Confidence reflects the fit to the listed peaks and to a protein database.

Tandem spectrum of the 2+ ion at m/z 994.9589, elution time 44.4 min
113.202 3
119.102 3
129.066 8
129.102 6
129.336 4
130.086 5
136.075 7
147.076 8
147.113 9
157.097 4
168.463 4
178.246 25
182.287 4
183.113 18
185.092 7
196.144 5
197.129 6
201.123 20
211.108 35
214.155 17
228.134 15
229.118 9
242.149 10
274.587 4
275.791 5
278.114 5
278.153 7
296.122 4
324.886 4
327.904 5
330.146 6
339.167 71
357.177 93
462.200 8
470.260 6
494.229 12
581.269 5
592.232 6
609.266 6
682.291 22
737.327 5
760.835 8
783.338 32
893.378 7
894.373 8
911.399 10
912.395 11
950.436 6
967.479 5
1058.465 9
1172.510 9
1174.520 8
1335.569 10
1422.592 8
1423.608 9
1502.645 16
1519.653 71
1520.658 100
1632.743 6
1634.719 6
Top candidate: EVQLPSYNFQTGMSEMK (99%)
Precursor mass error: +0.7 ppm
Bond coverage: 13 of 16
Precursor neutral mass: 1987.903 Da
Peak annotations: 147.113: y1; 278.153: y2; 494.229: y4; 682.291: y6; 783.338: y7; 911.399: y8; 1058.465: y9; 1172.510: y10; 1335.569: y11; 1422.592: y12; 1519.653: y13; 1632.743: y14; 229.118: b2; 357.177: b3; 470.260: b4; 129.102: y1-H2O; 130.086: y1-NH3; 893.378: y8-H2O; 894.373: y8-NH3; 1502.645: y13-NH3; 211.108: b2-H2O; 339.167: b3-H2O; 201.123: a2; 157.097: PS-CO internal; 185.092: PS internal; 214.155: QL-CO internal; 228.134: VQ internal; 242.149: QL internal; 278.114: YN internal; 462.200: PSYN internal; 609.266: PSYNF internal; 737.327: PSYNFQ internal; 136.075: Imm-Y; 912.395: y8 13C; 1520.658: y13 13C

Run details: Sample: Prevotella intermedia ATCC 25611 = DSM 20706. Sample conditions: strain: ATCC 25611. The proteins had been digested by trypsin. Fragmentation: HCD; instrument: Orbitrap Fusion Lumos.